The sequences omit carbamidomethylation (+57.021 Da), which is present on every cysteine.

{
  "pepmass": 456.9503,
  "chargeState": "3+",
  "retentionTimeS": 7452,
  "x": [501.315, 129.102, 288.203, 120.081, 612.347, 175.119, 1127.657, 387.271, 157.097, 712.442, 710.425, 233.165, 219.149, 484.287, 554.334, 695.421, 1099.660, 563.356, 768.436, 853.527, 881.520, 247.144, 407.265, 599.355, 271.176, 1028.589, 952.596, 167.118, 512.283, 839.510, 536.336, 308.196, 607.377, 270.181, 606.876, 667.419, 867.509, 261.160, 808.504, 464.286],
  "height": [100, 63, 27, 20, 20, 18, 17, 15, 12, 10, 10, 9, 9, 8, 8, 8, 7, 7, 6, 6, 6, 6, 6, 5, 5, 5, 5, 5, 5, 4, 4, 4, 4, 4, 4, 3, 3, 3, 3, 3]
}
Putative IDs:
1. GVLKVFLE[Dehydrated]NVIR, probable
PTMs: dehydration on E8
Precursor error: +0.1 ppm
Share of listed intensity explained: 72%
Backbone bonds with an ion: 7 of 11
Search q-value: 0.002
Observed mass: 1367.829 Da
Peak labels: 501.32: y(4)+ | 129.10: a(2)+ | 288.20: y(2)+ | 120.08: imm F | 612.35: y(5)+ | 175.12: y(1)+ | 387.27: y(3)+ | 157.10: b(2)+ | 233.17: int. FL-CO | 219.15: int. VF-CO | 484.29: y(4)-NH3+ | 1099.66: y(9)+ | 247.14: int. VF | 271.18: y(2)-NH3+ | 607.38: y(10)++ isotope | 270.18: b(3)+ | 606.88: y(10)++ | 261.16: int. FL

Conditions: Sample: Homo sapiens. The sample: material: recombinant DNMT3A1 (1-427) in complex with H3Kc36me2 nucleosomes; treatment: EDC/sulfo-NHS cross-linking; extract: gel bands above DNMT3A1 1-427, tryptic digest. The protease here was trypsin. Spectra were acquired on Orbitrap Fusion Lumos.